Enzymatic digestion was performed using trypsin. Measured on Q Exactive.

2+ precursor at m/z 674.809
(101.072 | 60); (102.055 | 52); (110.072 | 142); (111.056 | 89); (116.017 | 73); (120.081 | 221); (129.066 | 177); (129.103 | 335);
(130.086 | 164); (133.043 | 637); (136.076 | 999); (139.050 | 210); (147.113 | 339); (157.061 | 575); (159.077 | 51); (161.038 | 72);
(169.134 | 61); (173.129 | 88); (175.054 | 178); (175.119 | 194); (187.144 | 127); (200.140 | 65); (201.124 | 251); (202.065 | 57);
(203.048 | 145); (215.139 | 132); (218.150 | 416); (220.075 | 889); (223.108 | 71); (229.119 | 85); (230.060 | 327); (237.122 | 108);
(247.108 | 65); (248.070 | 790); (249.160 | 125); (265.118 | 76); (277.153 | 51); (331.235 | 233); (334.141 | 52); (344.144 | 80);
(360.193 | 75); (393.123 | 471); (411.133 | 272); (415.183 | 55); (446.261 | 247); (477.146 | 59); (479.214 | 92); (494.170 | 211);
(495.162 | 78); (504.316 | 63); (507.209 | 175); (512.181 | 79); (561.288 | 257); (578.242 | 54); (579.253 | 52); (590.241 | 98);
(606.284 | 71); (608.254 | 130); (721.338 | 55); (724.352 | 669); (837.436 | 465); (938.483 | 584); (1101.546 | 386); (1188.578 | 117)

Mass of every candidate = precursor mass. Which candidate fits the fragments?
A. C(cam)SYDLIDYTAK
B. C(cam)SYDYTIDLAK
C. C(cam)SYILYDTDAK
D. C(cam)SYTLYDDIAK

The answer is D.

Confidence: high
Marked peaks: imm. Y (136.076), a2 (220.075), b2 (248.070), y6 (724.352), a1 (133.043), y8 (938.483), b3-H2O (393.123), y7 (837.436), y2 (218.150), y9 (1101.546), y1 (147.113), y1-H2O (129.103), b2-H2O (230.060), b3 (411.133), y5 (561.288), y2-NH3 (201.124), y4 (446.261), y3 (331.235), b4-H2O (494.170), int(LYDD) (507.209), y1-NH3 (130.086), int(TL) (215.139), int(TL-CO) (187.144), int(LY-CO) (249.160), y10 (1188.578), int(YT-CO) (237.122), int(DI) (229.119), int(DDI) (344.144), b4 (512.181), int(YT) (265.118), int(YT-H2O) (247.108), y2-H2O (200.140), int(DDIA) (415.183), int(LY) (277.153)